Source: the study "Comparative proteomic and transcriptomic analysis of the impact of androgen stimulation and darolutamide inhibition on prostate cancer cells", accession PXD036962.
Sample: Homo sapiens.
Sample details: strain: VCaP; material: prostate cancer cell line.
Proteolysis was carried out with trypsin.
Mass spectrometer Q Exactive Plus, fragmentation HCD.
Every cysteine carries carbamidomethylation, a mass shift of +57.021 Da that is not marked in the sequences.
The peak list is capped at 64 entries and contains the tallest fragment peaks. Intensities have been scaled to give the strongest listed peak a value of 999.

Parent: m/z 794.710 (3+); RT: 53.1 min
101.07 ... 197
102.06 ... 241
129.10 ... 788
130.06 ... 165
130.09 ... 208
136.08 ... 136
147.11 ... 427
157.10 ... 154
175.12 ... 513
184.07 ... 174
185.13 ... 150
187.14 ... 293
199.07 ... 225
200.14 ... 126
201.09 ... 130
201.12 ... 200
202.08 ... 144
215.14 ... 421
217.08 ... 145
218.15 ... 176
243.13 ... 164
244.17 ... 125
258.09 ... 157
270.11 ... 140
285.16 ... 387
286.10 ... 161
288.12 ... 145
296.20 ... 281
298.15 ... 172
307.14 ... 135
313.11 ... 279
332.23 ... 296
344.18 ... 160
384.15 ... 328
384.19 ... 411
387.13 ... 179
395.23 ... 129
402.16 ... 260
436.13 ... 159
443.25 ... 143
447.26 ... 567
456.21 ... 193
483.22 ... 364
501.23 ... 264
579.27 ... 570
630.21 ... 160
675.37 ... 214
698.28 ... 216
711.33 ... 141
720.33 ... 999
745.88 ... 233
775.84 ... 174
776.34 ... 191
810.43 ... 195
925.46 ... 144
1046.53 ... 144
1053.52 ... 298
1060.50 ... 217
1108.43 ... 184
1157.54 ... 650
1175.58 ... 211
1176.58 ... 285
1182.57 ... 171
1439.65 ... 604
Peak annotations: 147.11 -> y1, 332.23 -> y3, 447.26 -> y4, 810.43 -> y7, 925.46 -> y8, 1053.52 -> y10, 1182.57 -> y11, 1439.65 -> y13, 720.33 -> y13²⁺, 202.08 -> b3, 402.16 -> b5, 501.23 -> b6, 129.10 -> y1-H2O, 130.09 -> y1-NH3, 711.33 -> y13-H2O²⁺, 775.84 -> y14-H2O²⁺, 184.07 -> b3-H2O, 313.11 -> b4-H2O, 384.15 -> b5-H2O, 483.22 -> b6-H2O, 270.11 -> int SEA-H2O, 288.12 -> int SEA, 344.18 -> int TLE, 387.13 -> int EPC, 630.21 -> int PCEGAD, 102.06 -> E immonium, 136.08 -> Y immonium, 776.34 -> y14-H2O²⁺ isotope
Plausible peptides:
#1 GGSEAVVTLEPCEGADTYVN(deam)GKK | 99%
Mods: deamidation on N20
Chemical formula: C100H160N26O39S
Theoretical neutral mass: 2381.1057 Da
Share of listed intensity explained: 49%
Backbone bonds with an ion: 11 of 22
Protein's organism: Homo sapiens